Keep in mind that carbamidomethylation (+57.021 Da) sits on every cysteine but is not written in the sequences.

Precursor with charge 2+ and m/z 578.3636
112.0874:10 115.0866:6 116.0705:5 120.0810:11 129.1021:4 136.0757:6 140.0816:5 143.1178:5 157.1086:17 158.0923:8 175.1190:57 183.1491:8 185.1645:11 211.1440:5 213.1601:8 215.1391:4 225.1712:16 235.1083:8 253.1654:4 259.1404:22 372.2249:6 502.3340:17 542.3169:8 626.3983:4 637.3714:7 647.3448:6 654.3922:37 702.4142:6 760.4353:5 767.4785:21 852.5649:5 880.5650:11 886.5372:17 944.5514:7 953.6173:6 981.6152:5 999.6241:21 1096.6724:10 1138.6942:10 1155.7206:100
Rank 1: RLAIAEIITR (0.99)
PTMs: none
Monoisotopic mass: 1154.7135 Da
Share of listed intensity explained: 73%
Protein: Phycobiliprotein ApcE (apcE, P28035)
Protein positions: 53-62
Protein's organism: Synechococcus sp.
Neutral mass: 1154.713 Da
Residues the ladder does not order: A3-I4, A5-E6
Peaks accounted for: imm(R-NH3) at 112.0874, y(1)-H2O at 157.1086, y(1)-NH3 at 158.0923, y(1) at 175.1190, internal-IT at 215.1391, b(2)-NH3 at 253.1654, y(2)-NH3 at 259.1404, y(3)-NH3 at 372.2249, y(4) at 502.3340, a(6) at 626.3983, b(6)-NH3 at 637.3714, b(6) at 654.3922, y(6) at 702.4142, b(7) at 767.4785, a(8) at 852.5649, b(8) at 880.5650, y(8) at 886.5372, a(9) at 953.6173, b(9) at 981.6152, y(9) at 999.6241, precursor at 1155.7206

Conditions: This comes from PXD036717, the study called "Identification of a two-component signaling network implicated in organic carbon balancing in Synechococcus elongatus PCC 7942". Derived from Synechococcus elongatus PCC 7942 = FACHB-805. Sample details: strain: PCC 7942; material: cells; genotype: sucrose export strain (CscB-SPS); extract: streptavidin-enriched biotinylated proteins; comparison: RpaA-APEX2 bait versus parent strain without fusion. Proteolytic enzyme: trypsin. Acquisition instrument: Q Exactive. Multiply charged fragments may be listed at their singly charged m/z, since the data were charge-deconvoluted.